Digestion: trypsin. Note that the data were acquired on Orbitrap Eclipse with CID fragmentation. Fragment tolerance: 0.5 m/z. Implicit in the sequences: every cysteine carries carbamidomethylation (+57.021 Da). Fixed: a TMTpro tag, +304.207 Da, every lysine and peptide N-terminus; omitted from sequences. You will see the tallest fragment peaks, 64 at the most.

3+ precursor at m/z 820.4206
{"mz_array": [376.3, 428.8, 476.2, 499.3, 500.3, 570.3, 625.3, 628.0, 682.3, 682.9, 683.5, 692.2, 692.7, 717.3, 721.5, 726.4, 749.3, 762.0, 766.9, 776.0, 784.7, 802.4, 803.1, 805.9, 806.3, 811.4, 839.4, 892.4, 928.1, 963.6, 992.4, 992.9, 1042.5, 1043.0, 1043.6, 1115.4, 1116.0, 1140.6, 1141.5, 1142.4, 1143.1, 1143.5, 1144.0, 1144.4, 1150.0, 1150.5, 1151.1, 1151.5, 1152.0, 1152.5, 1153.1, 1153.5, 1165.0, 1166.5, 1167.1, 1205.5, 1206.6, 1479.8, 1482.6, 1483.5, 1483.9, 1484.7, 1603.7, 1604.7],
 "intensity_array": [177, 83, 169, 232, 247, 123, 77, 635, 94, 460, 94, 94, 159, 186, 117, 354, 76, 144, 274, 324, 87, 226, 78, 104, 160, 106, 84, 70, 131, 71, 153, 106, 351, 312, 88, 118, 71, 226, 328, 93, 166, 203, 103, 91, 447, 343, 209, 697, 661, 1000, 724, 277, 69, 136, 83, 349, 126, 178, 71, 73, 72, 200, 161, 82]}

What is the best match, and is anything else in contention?
APVQRPGEDELWTAETAER, probability 99%

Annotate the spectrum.
476.2 = y4; 963.6 = y8; 1205.5 = y10; 1603.7 = y14; 802.4 = y14^2; 1042.5 = y18^2; 376.3 = b1; 428.8 = b5^2; 570.3 = b8^2; 628.0 = b9^2; 692.7 = b10^2; 749.3 = b11^2; 892.4 = b13^2; 928.1 = b14^2; 992.9 = b15^2; 1143.5 = b18^2; 682.3 = b4-18; 839.4 = b5-17; 1206.6 = y10 13C; 1604.7 = y14 13C

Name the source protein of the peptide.
Transcriptional regulator, TetR family (KY5_1743, A0A291Q4U4), residues 159 to 177.

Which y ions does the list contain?
y4, y8, y10, y14 and y18.

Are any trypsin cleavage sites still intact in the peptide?
Zero missed sites.

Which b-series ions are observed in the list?
b1, b5, b8, b9, b10, b11, b13, b14, b15 and b18.